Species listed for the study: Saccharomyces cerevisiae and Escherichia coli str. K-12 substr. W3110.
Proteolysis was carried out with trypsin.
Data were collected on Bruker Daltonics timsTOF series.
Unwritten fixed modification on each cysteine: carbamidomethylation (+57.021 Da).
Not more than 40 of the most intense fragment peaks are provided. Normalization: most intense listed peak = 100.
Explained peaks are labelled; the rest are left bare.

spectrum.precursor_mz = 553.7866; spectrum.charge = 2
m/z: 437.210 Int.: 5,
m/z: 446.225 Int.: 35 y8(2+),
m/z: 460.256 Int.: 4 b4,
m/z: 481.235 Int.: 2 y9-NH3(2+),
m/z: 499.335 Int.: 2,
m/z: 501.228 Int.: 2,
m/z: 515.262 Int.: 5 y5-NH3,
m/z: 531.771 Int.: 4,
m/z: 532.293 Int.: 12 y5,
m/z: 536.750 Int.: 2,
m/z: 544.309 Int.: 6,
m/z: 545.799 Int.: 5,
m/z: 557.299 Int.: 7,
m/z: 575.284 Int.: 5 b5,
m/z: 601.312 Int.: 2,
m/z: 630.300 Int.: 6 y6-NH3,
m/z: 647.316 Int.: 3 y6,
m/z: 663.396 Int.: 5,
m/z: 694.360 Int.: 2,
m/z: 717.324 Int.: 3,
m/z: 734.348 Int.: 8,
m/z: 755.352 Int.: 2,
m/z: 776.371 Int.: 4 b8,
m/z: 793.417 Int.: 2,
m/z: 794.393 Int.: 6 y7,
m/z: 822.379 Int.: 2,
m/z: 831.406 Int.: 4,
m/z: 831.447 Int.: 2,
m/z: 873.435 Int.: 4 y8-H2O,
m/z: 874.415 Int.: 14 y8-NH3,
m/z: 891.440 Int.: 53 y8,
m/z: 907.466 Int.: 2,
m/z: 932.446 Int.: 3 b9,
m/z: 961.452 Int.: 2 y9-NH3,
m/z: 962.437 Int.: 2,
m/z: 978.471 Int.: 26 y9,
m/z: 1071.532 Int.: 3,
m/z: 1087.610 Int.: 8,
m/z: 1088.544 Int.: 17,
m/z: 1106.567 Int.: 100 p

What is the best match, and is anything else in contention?
KSPFDSGGRR (very high, 99%)